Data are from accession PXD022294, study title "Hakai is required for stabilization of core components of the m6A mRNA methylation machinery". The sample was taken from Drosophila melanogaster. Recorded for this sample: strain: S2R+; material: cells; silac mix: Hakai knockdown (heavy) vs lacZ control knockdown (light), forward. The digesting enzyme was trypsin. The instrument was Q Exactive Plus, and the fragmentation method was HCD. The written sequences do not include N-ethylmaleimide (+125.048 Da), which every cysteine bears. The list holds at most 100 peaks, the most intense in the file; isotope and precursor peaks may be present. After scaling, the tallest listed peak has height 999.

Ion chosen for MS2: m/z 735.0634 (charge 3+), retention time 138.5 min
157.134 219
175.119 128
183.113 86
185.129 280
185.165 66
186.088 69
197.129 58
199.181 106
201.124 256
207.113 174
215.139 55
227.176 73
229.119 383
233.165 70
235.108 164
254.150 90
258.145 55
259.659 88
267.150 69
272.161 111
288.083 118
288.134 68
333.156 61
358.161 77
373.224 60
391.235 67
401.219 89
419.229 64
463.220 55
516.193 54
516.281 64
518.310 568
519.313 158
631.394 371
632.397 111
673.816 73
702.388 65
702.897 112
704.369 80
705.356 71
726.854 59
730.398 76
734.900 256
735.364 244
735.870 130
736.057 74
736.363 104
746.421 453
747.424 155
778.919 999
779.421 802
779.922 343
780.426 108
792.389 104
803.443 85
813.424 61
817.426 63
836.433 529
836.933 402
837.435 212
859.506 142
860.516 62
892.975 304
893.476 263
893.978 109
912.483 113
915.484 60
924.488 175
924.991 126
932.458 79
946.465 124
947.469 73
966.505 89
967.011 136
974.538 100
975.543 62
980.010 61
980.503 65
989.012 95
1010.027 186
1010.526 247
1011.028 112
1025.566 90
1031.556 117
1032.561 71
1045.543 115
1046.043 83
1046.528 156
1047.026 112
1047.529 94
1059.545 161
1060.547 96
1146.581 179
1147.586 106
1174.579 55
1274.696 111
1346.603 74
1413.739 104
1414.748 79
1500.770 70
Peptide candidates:
- LASFIDPNASEDDVSKLLIR, 99%
PTMs: none
Formula: C97H159N25O33
Monoisotopic mass: 2202.1532 Da
Error: +6.9 ppm
Intensity explained: 42%
Measured neutral mass: 2202.168 Da
Fragment matches: 157.134 a2, 175.119 y1, 185.129 b2, 254.150 b3-H2O, 272.161 b3, 391.235 a4, 401.219 b4-H2O, 419.229 b4, 463.220 int SFID, 730.398 y13++, 778.919 y14++, 779.421 y14++ isotope, 779.922 y14++ 2nd isotope, 780.426 y14++ 3rd isotope, 836.433 y15++, 836.933 y15++ isotope, 837.435 y15++ 2nd isotope, 892.975 y16++, 893.476 y16++ isotope, 893.978 y16++ 2nd isotope, 966.505 y17++, 967.011 y17++ isotope, 1010.027 y18++, 1010.526 y18++ isotope, 1011.028 y18++ 2nd isotope, 1045.543 y19++, 1046.043 y19++ isotope, 1274.696 y11